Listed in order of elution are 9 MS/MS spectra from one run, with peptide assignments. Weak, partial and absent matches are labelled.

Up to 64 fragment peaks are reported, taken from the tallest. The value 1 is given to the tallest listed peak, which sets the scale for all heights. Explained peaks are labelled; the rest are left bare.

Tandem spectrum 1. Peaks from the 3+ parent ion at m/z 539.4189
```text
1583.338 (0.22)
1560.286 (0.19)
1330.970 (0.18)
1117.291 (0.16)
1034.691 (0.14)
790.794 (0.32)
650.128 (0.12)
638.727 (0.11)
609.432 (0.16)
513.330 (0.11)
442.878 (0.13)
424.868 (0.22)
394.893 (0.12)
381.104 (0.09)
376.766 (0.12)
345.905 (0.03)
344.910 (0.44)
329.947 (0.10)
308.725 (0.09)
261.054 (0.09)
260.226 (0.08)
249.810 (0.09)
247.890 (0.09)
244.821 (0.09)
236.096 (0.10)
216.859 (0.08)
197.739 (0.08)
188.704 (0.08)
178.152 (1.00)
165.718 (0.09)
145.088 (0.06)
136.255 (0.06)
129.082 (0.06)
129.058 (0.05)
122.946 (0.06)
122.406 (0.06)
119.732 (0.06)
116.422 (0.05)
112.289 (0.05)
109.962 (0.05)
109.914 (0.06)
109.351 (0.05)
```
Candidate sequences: unidentified

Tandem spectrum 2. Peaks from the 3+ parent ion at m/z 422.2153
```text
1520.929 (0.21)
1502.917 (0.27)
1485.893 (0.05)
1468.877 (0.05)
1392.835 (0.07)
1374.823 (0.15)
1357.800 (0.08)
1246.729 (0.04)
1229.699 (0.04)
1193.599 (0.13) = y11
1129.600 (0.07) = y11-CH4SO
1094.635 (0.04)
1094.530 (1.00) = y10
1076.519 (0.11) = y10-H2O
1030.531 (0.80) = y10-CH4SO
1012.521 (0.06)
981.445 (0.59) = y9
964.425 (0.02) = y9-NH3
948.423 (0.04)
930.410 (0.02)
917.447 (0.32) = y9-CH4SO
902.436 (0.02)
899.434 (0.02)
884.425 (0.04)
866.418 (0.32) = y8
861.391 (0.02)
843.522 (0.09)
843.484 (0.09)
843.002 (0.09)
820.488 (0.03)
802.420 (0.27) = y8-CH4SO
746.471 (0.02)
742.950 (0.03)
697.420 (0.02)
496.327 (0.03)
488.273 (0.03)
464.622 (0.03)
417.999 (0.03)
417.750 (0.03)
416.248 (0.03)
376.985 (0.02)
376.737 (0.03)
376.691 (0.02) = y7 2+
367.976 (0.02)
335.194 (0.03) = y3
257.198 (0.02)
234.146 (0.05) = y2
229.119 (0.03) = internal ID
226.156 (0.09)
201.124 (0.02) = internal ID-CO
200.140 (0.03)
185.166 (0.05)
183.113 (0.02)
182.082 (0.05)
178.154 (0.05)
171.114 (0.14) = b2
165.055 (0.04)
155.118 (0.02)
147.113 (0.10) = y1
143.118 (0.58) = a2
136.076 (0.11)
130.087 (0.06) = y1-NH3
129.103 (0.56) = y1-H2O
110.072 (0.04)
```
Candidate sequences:
1) AVIDNGRGM[Oxidation]TSK	firm, 99%
Precursor mass error: -0.1 ppm; From protein: Structural maintenance of chromosomes flexible hinge domain-containing protein 1 (SMCHD1, A6NHR9); Location: 181-192; Order taken from the database: G6-M9

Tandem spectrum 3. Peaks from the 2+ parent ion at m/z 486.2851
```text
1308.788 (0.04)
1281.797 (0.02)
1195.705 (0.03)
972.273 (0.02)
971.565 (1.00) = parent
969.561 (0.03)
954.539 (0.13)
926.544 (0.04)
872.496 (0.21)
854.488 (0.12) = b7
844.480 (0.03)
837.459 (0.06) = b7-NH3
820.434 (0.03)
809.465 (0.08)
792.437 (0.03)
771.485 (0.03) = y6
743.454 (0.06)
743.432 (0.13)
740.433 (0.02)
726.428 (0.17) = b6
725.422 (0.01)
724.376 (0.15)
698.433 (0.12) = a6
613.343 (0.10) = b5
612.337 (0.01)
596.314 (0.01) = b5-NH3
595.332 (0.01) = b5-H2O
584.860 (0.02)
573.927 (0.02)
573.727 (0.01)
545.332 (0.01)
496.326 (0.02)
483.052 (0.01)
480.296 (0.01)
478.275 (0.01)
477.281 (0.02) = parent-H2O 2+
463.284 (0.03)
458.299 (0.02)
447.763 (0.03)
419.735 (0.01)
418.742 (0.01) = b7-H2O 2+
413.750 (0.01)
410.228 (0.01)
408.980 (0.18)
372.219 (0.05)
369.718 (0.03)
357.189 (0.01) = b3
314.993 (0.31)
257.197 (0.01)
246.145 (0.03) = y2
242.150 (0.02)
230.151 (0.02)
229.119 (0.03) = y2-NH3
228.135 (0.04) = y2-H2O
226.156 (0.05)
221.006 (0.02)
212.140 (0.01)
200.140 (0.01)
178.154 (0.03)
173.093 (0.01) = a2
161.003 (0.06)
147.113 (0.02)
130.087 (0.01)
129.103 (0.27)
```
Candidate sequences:
1) AERKQLQV	good, 90%
Precursor mass error: -0.3 ppm; From protein: Ankycorbin (RAI14, Q9P0K7); Location: 450-457; Order taken from the database: A1-E2, K4-Q5

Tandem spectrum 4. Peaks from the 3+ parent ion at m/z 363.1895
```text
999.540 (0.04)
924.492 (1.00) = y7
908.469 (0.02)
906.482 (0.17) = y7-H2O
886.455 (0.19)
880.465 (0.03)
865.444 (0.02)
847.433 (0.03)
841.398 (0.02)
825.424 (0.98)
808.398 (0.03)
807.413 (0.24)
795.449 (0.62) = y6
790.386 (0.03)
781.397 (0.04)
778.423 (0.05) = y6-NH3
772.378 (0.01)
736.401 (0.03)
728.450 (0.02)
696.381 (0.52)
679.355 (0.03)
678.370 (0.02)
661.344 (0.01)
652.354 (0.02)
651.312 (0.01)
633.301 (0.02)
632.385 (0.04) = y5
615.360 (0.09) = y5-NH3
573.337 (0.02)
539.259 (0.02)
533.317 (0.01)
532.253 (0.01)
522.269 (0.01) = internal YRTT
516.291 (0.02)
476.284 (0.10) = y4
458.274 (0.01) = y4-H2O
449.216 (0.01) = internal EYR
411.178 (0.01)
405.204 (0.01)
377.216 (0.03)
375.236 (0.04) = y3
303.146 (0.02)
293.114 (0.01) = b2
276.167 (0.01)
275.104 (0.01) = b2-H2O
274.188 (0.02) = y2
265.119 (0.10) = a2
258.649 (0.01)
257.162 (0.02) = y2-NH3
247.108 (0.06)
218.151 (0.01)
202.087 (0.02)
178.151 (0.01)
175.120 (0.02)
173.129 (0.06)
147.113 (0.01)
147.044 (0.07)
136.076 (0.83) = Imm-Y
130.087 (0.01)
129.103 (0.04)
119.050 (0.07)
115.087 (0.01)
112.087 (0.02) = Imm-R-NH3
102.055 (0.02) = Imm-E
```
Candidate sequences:
1) YEYRTTRV	firm, 99%
Precursor mass error: +0.8 ppm; From protein: Inositol-3-phosphate synthase 1 (ISYNA1, Q9NPH2); Location: 25-32; Order taken from the database: R7-V8

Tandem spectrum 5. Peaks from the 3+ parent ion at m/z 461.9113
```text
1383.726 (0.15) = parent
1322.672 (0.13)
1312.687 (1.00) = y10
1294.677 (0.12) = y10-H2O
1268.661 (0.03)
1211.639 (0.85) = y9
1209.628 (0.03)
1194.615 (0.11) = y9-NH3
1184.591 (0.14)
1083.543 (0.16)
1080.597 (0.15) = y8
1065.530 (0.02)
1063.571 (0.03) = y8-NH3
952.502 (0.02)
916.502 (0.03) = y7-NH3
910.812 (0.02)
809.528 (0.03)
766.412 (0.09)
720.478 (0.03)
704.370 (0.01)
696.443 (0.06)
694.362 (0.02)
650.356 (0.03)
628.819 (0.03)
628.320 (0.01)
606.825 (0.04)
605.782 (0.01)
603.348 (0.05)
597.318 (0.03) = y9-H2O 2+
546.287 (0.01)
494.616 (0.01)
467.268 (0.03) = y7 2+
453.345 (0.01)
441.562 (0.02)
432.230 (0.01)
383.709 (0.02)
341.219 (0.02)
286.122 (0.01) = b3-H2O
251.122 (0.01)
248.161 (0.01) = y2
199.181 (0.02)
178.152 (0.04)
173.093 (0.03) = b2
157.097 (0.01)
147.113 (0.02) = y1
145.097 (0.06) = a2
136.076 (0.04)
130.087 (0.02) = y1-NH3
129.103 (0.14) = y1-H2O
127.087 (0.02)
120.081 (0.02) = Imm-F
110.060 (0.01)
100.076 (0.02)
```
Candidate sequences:
1) ATMFPRREFTK	firm, 98%
Precursor mass error: -0.6 ppm; From protein: UBX domain-containing protein 4 (UBXN4, Q92575); Location: 363-373; Order taken from the database: P5-F9

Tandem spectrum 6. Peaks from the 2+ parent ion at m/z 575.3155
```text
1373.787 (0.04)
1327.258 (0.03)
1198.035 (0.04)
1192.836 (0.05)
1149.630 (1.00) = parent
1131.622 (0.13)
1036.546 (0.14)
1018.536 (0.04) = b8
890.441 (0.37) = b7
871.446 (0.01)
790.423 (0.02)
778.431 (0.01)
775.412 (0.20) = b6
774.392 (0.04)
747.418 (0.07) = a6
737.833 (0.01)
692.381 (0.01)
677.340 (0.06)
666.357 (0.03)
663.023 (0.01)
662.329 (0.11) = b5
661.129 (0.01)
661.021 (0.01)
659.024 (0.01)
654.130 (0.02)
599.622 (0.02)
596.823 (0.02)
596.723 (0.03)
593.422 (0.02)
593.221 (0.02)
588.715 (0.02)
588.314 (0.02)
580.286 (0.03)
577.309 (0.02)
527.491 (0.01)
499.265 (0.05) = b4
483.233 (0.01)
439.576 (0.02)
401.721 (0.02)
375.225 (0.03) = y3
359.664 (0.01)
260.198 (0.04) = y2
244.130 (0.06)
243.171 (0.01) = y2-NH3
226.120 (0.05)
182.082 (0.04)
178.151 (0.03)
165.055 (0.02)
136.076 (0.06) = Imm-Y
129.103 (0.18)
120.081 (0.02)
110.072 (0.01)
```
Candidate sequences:
1) REVNYIDKI	good, 90%
Precursor mass error: -2.2 ppm; From protein: Quinone oxidoreductase (CRYZ, Q08257); Location: 201-209; Order taken from the database: R1-N4

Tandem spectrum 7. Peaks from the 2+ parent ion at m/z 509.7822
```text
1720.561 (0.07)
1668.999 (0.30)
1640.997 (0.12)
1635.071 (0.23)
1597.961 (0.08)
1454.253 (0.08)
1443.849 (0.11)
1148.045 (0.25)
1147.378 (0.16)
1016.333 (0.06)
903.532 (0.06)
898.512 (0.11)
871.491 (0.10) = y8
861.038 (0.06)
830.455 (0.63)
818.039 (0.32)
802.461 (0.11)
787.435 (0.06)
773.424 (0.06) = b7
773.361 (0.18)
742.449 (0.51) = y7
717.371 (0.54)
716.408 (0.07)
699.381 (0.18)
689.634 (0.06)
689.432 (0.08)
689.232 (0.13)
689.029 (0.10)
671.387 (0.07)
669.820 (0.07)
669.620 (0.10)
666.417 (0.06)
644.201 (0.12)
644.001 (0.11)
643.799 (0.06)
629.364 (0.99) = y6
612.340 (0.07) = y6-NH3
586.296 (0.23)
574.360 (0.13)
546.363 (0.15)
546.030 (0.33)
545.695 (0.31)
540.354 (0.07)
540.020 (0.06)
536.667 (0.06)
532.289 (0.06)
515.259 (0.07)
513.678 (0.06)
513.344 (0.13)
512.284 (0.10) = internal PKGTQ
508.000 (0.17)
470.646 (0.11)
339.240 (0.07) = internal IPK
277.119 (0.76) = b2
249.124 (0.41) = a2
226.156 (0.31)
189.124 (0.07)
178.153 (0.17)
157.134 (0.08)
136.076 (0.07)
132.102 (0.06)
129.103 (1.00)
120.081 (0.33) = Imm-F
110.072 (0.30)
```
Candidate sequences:
1) FEIPKGTQV	good, 85%
2) another sequence or form	speculative, 15%
Precursor mass error: +0.3 ppm; From protein: Sedoheptulokinase (SHPK, Q9UHJ6); Location: 245-253; Order taken from the database: P4-T7, Q8-V9

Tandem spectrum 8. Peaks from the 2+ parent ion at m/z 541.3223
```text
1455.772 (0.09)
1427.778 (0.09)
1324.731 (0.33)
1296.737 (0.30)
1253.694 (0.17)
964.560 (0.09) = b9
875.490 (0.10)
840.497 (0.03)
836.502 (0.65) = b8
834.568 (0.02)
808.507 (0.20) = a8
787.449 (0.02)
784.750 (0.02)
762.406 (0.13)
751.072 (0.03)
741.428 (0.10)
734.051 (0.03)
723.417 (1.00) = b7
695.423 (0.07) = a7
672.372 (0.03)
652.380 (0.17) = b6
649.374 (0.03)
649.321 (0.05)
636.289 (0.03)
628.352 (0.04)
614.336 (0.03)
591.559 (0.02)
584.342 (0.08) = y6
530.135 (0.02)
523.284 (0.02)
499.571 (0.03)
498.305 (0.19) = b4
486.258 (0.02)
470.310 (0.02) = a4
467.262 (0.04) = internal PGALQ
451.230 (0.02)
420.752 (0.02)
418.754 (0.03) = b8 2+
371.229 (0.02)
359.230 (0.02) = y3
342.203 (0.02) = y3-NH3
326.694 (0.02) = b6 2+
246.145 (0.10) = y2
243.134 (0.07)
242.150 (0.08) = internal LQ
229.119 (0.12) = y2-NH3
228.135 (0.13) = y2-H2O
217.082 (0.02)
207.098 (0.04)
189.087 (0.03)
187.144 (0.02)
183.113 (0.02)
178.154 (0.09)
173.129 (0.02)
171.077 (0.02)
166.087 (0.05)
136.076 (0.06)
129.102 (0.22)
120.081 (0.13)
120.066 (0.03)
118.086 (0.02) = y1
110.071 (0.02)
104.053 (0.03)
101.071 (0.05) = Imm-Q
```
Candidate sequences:
1) REVLPGALQV	good, 95%
Precursor mass error: +0.8 ppm; From protein: von Willebrand factor A domain-containing protein 5B2 (VWA5B2, Q8N398); Location: 947-956; Order taken from the database: R1-L4, P5-G6
Likely also present: KEIDYILST [z=2] - 120.066: y1, 207.098: y2, 371.229: b3, 486.258: b4, 649.321: b5, 762.406: b6, 875.490: b7

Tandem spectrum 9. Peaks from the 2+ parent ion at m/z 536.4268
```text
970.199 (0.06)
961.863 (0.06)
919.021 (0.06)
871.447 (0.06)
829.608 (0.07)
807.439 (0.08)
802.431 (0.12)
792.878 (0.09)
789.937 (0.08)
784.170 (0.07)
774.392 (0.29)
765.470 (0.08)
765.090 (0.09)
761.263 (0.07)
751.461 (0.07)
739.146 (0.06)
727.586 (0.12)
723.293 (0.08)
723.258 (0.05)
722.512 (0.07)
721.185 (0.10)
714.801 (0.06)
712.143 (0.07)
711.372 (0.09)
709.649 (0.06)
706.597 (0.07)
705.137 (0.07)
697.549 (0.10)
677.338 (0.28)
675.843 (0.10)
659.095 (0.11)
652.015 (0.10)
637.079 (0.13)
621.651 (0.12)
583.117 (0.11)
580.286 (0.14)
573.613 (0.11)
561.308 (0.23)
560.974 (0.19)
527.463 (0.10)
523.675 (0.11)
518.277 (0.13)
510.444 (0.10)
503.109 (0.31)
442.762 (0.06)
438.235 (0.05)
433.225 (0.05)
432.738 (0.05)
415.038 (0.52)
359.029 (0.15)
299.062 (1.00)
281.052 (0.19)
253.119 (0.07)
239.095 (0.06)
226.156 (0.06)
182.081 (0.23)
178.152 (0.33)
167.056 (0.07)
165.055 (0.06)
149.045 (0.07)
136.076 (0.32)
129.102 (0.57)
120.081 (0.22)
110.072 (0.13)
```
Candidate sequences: none found

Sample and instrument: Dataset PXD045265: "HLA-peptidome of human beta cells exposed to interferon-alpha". The origin of the sample is Homo sapiens. Immunopeptidomics of the human ECN90 beta-cell line, resting or exposed to interferon-alpha, to see how the cytokine changes the HLA class I peptide repertoire. Only interferon-alpha-treated runs are present in this subset, with biological replicates split into odd and even HPLC fractions. Experimental condition: strain: ECN90 beta-cell line; material: pancreatic beta cells; treatment: interferon-alpha; fraction: even HPLC fractions pool. The peptides under study were measured in the absence of a protease digestion step. Acquisition instrument: Q Exactive HF.